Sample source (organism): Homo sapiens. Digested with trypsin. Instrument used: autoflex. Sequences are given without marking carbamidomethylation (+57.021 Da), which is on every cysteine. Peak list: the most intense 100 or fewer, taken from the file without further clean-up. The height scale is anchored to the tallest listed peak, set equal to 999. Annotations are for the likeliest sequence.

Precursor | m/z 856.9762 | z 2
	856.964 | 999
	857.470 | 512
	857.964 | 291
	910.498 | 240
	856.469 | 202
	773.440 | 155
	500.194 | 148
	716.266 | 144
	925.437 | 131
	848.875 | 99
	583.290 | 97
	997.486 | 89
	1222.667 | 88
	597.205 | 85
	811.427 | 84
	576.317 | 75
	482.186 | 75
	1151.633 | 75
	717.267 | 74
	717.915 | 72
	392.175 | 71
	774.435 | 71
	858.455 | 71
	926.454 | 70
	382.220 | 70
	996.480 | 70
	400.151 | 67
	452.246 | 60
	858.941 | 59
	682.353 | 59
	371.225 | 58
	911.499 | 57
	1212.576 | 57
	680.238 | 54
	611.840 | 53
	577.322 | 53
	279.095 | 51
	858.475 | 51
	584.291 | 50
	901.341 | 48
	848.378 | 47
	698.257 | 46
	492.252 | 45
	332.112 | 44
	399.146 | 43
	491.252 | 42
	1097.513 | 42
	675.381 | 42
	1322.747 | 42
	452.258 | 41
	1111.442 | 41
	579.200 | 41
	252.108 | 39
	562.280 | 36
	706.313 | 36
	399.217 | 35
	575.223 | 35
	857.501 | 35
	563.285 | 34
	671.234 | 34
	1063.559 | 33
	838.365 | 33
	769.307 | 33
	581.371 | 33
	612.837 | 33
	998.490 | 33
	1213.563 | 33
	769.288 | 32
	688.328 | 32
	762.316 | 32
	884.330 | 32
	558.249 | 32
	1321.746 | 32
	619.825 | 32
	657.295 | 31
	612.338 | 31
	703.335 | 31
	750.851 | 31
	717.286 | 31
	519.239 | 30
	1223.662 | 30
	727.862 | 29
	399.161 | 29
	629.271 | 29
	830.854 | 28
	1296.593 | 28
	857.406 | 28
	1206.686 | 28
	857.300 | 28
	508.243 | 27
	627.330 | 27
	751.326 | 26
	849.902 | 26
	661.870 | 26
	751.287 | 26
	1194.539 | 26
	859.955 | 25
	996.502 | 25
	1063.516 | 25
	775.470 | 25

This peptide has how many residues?
Peptide length = 15 residues.

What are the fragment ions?
y7 = 773.440; y8 +H = 910.498; y10 +LQ = 1151.633; y10++ = 576.317; y11 +A = 1222.667; y11++ = 611.840; y12 +V = 1321.746; y13++ +I = 717.915; b2 +DY = 279.095; b3 +I = 392.175; b4 +V = 491.252; b5 +A = 562.280; b6 +L = 675.381; prec++ = 856.964; int PVTTDI = 627.330; y11++ isotope = 612.338; y11++ 2nd isotope = 612.837; prec++ isotope = 857.470; prec++ 2nd isotope = 857.964; y8 isotope = 911.499; y11 isotope = 1223.662; y12 isotope = 1322.747

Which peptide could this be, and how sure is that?
DYIVALQHPVTTDIK
Confidence: 0.90

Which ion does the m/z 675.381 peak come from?
The ion b6 accounts for m/z 675.381: the first 6 residues (DYIVAL), charge 1+.